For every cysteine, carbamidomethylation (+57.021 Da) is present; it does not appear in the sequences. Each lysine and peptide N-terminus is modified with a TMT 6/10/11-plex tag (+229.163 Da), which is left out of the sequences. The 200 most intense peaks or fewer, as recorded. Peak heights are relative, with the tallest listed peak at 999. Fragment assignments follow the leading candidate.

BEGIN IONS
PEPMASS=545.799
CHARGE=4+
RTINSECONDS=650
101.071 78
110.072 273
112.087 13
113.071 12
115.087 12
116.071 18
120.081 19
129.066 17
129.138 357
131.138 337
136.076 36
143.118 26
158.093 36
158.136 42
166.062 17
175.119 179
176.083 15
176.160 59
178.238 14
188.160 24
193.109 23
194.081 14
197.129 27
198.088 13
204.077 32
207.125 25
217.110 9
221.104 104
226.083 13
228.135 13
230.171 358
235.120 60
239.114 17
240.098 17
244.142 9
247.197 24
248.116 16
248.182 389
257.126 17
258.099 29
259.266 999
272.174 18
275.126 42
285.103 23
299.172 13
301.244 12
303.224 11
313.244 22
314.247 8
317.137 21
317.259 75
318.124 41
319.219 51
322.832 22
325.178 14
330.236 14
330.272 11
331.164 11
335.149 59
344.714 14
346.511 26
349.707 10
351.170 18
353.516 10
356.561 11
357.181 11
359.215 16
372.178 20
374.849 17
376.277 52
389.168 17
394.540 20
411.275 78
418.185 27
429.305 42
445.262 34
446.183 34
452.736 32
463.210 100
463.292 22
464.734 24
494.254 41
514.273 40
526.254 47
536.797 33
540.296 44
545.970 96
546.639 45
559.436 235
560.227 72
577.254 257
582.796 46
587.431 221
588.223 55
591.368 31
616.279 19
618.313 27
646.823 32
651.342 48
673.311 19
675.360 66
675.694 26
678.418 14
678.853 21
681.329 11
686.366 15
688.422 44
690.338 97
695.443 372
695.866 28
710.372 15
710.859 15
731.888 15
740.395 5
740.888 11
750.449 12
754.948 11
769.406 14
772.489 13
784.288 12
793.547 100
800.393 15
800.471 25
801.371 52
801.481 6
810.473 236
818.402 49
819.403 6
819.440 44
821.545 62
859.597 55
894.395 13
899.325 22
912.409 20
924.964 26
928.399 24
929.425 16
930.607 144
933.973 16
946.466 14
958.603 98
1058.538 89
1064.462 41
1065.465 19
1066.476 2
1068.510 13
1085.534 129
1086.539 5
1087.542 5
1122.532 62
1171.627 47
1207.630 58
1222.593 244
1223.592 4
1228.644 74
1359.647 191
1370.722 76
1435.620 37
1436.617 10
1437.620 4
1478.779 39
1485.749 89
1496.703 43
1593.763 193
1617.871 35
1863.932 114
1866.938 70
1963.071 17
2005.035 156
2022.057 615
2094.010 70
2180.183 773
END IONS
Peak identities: 2180.183 (prec) | 695.443 (y(3)) | 230.171 (tag ion) | 129.138 (reporter ion) | 131.138 (reporter ion) | 110.072 (immonium H) | 1222.593 (y(7)) | 810.473 (y(4)) | 559.436 (a(1)) | 587.431 (b(1)) | 1593.763 (y(10)) | 1359.647 (y(8)) | 175.119 (y(1)) | 930.607 (a(4)) | 1085.534 (y(6)) | 793.547 (a(3)) | 958.603 (b(4)) | 1485.749 (b(8)) | 411.275 (b(3)^2+) | 1370.722 (b(7)) | 821.545 (b(3)) | 1496.703 (y(9)) | 136.076 (immonium Y) | 158.093 (y(1)-NH3) | 372.178 (int(PHH)) | 678.418 (y(3)-NH3) | 1068.510 (y(6)-NH3) | 112.087 (immonium R-NH3) | 1087.542 (y(6) 13C2) | 1086.539 (y(6) 13C) | 1223.592 (y(7) 13C)
Matches:
  KPHHHCDDYKR - 99%
Monoisotopic mass: 2179.1678 Da | Cleavages seen: 8 of 10 | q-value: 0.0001 | Taxon: Bacillus subtilis | Measured neutral mass: 2179.167 Da

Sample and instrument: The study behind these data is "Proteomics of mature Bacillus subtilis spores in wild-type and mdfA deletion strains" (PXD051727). The analysed material came from Bacillus subtilis PY79. Recorded for this sample: strain: PY79; material: mature spores; extract: high pH reversed-phase peptide fraction; fraction: 5. Digestion protease: trypsin. These spectra were measured on Orbitrap Fusion.